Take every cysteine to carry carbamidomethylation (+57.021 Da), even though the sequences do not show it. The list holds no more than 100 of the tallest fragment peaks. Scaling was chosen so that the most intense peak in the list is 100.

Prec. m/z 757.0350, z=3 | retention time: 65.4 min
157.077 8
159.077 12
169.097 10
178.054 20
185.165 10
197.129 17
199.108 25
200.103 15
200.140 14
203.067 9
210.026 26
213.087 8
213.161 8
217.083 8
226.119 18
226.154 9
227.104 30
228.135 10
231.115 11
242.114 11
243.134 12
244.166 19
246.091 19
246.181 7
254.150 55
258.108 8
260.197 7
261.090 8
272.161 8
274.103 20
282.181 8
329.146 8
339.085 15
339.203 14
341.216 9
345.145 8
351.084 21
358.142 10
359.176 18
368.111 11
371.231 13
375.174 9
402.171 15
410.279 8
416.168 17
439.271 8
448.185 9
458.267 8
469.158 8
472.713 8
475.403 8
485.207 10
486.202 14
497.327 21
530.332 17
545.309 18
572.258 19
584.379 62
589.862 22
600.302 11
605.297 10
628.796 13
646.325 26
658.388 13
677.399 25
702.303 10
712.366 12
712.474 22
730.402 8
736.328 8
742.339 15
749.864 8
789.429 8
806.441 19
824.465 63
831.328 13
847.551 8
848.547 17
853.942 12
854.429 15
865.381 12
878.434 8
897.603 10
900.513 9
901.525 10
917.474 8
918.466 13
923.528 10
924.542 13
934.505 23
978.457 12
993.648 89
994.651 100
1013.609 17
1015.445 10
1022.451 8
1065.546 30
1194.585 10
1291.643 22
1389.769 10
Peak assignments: y(2) 260.20 | y(5) 530.33 | y(6) 677.40 | y(6)^2+ 339.20 | y(7) 806.44 | y(8) 934.51 | y(9) 1065.55 | y(10) 1194.59 | y(11) 1291.64 | y(11)^2+ 646.33 | b(5) 605.30 | b(6) 736.33 | b(7) 865.38 | b(8) 978.46 | y(7)-NH3 789.43 | y(8)-NH3 917.47
Top hit: YAQELMEIPEMQEFGNVLK [very strong, 99%]
Modifications: none | Molecular formula: C101H157N23O32S2 | Monoisotopic mass: 2268.0806 Da | Precursor mass error: +1.1 ppm | Intensity explained: 15% | Bond coverage: 11 of 18 | Measured neutral mass: 2268.083 Da

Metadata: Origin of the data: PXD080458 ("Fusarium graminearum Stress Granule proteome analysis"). The origin of the sample is Fusarium graminearum. The sample: extract: stress granule-enriched fraction. Proteins were cut into peptides with trypsin. Instrument of acquisition: Q Exactive.